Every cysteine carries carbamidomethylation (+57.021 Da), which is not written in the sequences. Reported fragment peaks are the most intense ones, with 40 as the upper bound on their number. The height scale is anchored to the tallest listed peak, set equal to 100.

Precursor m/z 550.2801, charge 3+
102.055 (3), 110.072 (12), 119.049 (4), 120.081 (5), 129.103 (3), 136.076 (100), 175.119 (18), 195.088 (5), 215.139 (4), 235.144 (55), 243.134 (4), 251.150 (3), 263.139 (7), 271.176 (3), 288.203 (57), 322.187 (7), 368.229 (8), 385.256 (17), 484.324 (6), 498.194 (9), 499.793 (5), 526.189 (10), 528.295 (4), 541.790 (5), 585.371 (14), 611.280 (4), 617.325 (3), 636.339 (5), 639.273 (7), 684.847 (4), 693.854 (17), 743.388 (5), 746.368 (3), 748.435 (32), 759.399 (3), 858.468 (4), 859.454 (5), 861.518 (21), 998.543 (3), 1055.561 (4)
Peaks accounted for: 102.055 -> immonium E, 110.072 -> immonium H, 136.076 -> immonium Y, 175.119 -> y1, 195.088 -> int. GH, 235.144 -> a2, 251.150 -> int. HL, 263.139 -> b2, 271.176 -> y2-17, 288.203 -> y2, 368.229 -> y3-17, 385.256 -> y3, 484.324 -> y4, 499.793 -> y8(2+), 585.371 -> y5, 636.339 -> y11(2+), 684.847 -> y12-18(2+), 693.854 -> y12(2+), 743.388 -> y13(2+), 748.435 -> y6, 861.518 -> y7
Best candidate: YVDSEGHLYTVPIR
Conf.: 0.99
Lower-ranked matches: none
Mods: none; Formula: C75H113N19O23; Calculated monoisotopic mass: 1647.8257 Da; Precursor mass error: -4.4 ppm; Matched intensity: 81%; Cleavages seen: 11 of 13; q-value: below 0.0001; From protein: Caveolin-1 (CAV1, Q03135); Location: 6-19

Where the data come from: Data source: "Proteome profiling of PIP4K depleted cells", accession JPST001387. Taxonomy: Homo sapiens. The sample: strain: U2OS; material: cells. The enzyme used for digestion was trypsin. Data were collected on Q Exactive.